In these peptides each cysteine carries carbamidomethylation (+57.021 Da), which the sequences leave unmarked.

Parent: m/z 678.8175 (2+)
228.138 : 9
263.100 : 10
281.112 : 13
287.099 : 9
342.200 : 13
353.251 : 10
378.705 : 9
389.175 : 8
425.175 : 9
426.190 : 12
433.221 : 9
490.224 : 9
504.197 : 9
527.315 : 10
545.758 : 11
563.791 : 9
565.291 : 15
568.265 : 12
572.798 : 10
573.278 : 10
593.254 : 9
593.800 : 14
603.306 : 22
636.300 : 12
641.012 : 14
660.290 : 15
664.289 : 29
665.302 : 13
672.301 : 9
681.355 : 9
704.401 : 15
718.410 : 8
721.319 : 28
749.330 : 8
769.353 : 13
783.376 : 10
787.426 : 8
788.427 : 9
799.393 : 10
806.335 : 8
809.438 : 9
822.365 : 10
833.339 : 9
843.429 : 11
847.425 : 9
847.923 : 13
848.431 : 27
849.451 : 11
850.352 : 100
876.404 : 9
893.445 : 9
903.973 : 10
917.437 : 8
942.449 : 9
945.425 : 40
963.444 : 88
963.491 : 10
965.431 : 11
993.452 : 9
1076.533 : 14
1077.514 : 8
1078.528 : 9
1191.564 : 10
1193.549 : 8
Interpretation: TPSSYGAGELLDF
Estimated probability: 99%
Elemental formula: C61H89N13O22 | Explained intensity: 41% | Cleavages seen: 7 of 12 | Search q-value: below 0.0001 | Precursor neutral mass: 1355.620 Da | Specificity: one end was not made by the enzyme | Stretches of unproven order: T1-G6
Peak assignments:
228.138 : 9 ?
263.100 : 10 y2-H2O+
281.112 : 13 y2+
287.099 : 9 ?
342.200 : 13 int LLD
353.251 : 10 ?
378.705 : 9 ?
389.175 : 8 ?
425.175 : 9 ?
426.190 : 12 ?
433.221 : 9 ?
490.224 : 9 ?
504.197 : 9 ?
527.315 : 10 ?
545.758 : 11 ?
563.791 : 9 ?
565.291 : 15 ?
568.265 : 12 ?
572.798 : 10 ?
573.278 : 10 ?
593.254 : 9 b6+
593.800 : 14 ?
603.306 : 22 ?
636.300 : 12 a7+
641.012 : 14 ?
660.290 : 15 ?
664.289 : 29 b7+
665.302 : 13 ?
672.301 : 9 ?
681.355 : 9 ?
704.401 : 15 ?
718.410 : 8 ?
721.319 : 28 b8+
749.330 : 8 ?
769.353 : 13 ?
783.376 : 10 ?
787.426 : 8 ?
788.427 : 9 ?
799.393 : 10 ?
806.335 : 8 ?
809.438 : 9 ?
822.365 : 10 a9+
833.339 : 9 ?
843.429 : 11 ?
847.425 : 9 ?
847.923 : 13 ?
848.431 : 27 ?
849.451 : 11 ?
850.352 : 100 b9+
876.404 : 9 ?
893.445 : 9 ?
903.973 : 10 ?
917.437 : 8 ?
942.449 : 9 ?
945.425 : 40 b10-H2O+
963.444 : 88 b10+
963.491 : 10 ?
965.431 : 11 ?
993.452 : 9 ?
1076.533 : 14 b11+
1077.514 : 8 ?
1078.528 : 9 ?
1191.564 : 10 b12+
1193.549 : 8 ?

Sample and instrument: Origin (species): Homo sapiens. The sample: material: esophagogastric junction tissue. The proteins were cleaved with trypsin. Acquisition was done on autoflex.